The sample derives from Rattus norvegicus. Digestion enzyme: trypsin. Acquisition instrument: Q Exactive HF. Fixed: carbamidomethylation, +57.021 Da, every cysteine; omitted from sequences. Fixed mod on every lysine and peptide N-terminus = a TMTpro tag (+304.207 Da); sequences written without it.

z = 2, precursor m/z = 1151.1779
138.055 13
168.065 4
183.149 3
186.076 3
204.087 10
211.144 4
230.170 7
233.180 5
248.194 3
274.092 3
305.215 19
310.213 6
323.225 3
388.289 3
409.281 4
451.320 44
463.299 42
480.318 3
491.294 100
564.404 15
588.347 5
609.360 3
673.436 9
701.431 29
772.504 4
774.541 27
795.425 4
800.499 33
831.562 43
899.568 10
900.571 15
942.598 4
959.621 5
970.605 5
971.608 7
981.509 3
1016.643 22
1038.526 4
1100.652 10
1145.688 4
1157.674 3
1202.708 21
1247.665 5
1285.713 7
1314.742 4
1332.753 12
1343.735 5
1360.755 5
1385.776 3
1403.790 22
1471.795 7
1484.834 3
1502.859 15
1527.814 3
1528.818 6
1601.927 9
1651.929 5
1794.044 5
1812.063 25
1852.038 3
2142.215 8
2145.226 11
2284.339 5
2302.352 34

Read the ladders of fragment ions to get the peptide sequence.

For the precursor at m/z 1151.1779 in charge state 2+, the neutral mass is 2300.341 Da.

y ions in order from the C-terminus, measured from water plus a proton (19.018):
y1 451.320: +432.302 = K(+304.21)
y2 564.404: +113.084 = L/I
y4 774.541: +210.137 = a gap consistent with L/I + P
y5 831.562: +57.021 = G
y6 959.621: +128.059 = Q
y7 1016.643: +57.022 = G
y8 1145.688: +129.045 = E
y9 1202.708: +57.020 = G
Subtract the last y ion from the whole peptide (MH+): 1098.64 = a stretch of undetermined residues

b ladder from the N-terminus, baseline proton = 1.007:
b1 491.294: +490.287 = W with the terminal +304.21
b2 588.347: +97.053 = P
b3 701.431: +113.084 = L/I
b4 800.499: +99.068 = V
b5 899.568: +99.069 = V
b6 970.605: +71.037 = A
b? 1285.713: +315.108 = a gap consistent with E + W
b? 1527.814: +242.101 = a gap consistent with N + Q

Between the cleavages of b 970.605 and y 1202.708, by the precursor mass: 129.04 = E

What the steps support is WPLVVAEGEGQG{210.137}LK; they leave the rest open. Leu and Ile weigh the same, so both are written L.

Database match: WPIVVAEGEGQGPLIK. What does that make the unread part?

210.137: PL, 210.137 by calculation
Its calculated mass is 2300.339 Da, and the precursor gives 2300.341.

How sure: 99%
Fragment assignments:
183.149	internal PI-CO
211.144	internal PI
305.215	tag ion
310.213	internal PIV
409.281	internal PIVV
451.320	y1
463.299	a1
480.318	internal PIVVA
491.294	b1
564.404	y2
588.347	b2
609.360	internal PIVVAE
673.436	a3
701.431	b3
772.504	a4
774.541	y4
800.499	b4
831.562	y5
899.568	b5
942.598	y6-NH3
959.621	y6
970.605	b6
1016.643	y7
1145.688	y8
1202.708	y9
1285.713	b9
1484.834	y12-NH3
1527.814	b12
1794.044	y15-NH3